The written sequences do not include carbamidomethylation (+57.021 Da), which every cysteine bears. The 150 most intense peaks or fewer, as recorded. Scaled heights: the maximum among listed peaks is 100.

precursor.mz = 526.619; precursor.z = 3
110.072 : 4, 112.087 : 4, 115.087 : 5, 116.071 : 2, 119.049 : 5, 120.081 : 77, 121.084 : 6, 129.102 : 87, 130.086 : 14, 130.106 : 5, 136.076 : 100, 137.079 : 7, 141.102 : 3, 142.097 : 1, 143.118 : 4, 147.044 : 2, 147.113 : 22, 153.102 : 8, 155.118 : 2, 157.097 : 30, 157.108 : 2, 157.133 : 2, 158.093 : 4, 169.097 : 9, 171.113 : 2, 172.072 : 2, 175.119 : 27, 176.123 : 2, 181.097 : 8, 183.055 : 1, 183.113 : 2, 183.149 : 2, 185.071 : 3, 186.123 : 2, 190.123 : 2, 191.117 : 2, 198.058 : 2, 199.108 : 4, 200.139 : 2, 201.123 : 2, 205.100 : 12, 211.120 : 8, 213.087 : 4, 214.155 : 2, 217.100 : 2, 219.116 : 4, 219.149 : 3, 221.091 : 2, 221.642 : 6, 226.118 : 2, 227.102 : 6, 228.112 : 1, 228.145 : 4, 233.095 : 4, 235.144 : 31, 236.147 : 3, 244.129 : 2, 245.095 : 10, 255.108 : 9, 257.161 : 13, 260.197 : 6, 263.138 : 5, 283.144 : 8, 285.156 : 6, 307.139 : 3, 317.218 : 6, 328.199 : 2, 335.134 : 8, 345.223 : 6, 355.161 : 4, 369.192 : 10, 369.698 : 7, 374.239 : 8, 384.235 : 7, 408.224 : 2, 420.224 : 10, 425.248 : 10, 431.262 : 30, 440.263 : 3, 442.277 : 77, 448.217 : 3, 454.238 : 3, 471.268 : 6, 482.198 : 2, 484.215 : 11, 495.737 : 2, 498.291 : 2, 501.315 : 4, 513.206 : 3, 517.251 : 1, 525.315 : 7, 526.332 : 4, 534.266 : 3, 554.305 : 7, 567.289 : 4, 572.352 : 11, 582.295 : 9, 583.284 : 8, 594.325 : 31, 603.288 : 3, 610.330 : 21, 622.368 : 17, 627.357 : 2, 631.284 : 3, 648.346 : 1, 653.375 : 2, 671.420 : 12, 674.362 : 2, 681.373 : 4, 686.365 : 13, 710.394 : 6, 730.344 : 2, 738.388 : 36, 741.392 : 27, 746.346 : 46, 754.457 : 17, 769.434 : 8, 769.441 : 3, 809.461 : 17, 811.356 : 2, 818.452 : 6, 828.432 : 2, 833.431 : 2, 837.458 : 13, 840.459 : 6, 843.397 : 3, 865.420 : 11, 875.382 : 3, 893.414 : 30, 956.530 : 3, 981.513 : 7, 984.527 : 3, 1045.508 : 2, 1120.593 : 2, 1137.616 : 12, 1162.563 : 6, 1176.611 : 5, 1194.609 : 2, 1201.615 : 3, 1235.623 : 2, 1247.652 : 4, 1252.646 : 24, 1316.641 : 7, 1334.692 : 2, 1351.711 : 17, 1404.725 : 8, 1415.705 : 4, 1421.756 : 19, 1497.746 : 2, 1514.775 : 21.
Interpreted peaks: 147.113 -> y1 | 260.197 -> y2 | 317.218 -> y3 | 374.239 -> y4 | 431.262 -> y5 | 594.325 -> y6 | 741.392 -> y7 | 840.459 -> y8 | 1194.609 -> y11 | 1421.756 -> y13 | 157.097 -> b2 | 384.235 -> b4 | 610.330 -> b6 | 738.388 -> b7 | 837.458 -> b8 | 984.527 -> b9 | 130.086 -> y1-NH3 | 1176.611 -> y11-H2O | 1404.725 -> y13-NH3 | 129.102 -> a2 | 200.139 -> a3 | 710.394 -> a7 | 809.461 -> a8 | 956.530 -> a9 | 143.118 -> VA-CO internal | 171.113 -> VA internal | 172.072 -> GGG internal | 199.108 -> PE-CO internal | 221.091 -> YG internal | 227.102 -> PE internal | 228.145 -> AR internal | 285.156 -> GGGI internal | 335.134 -> YGGG internal | 355.161 -> PEQ internal | 454.238 -> ARPE internal | 112.087 -> imm. R-NH3 | 120.081 -> imm. F | 136.076 -> imm. Y | 121.084 -> imm. F isotope | 130.106 -> a2 isotope | 137.079 -> imm. Y isotope
ID: GVARPEQVFYGGGIK - firm
Modifications: none; Chemical formula: C72H112N20O20; Monoisotopic mass: 1576.8362 Da; Neutral mass: 1576.835 Da; Residues whose order the peaks leave open: G1-V2, A3-R4, P5-E6

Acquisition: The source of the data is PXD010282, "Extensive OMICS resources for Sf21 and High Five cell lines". The study's record names Spodoptera frugiperda and Trichoplusia ni. Experimental condition: strain: Sf21; material: cells; extract: tryptic peptides, high pH reversed-phase prefractionated; method: MaxQuant Andromeda peak list, HCD FTMS. The protein sample was treated with trypsin for digestion. Fragment peaks have been charge-reduced to 1+ wherever their charge could be determined.